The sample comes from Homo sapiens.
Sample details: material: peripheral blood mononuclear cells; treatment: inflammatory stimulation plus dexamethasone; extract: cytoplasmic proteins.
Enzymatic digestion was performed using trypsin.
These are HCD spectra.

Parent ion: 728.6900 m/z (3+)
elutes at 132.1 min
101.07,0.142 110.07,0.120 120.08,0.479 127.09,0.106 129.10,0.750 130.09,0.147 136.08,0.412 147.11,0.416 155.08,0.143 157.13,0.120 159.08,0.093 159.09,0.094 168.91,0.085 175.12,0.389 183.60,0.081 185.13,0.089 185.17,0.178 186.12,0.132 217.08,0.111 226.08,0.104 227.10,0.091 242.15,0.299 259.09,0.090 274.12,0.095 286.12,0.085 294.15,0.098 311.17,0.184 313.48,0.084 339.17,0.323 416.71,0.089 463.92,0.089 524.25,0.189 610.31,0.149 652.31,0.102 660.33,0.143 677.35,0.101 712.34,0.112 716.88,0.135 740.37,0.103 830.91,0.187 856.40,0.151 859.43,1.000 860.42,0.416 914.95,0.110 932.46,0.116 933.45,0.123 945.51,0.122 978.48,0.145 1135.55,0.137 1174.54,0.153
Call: [-17.0265]-QNLQGPMLQGRPGFQEC[+57.0215]IK - high
Modified residues: cyclisation to pyroglutamate on the N-terminus and carbamidomethylation on C17
Mass error: -6.1 ppm
Explained intensity: 48%
Taxon: Homo sapiens
Neutral mass: 2183.048 Da
Peak annotations:
101.07: Q immonium
120.08: F immonium
129.10: y1-H2O+
130.09: y1-NH3+
147.11: y1+
226.08: b2+
286.12: GPM internal
311.17: a3+
339.17: b3+
524.25: b5+
660.33: y11++
716.88: y12++
830.91: y14++
859.43: y15++
914.95: y16-NH3++
978.48: y8+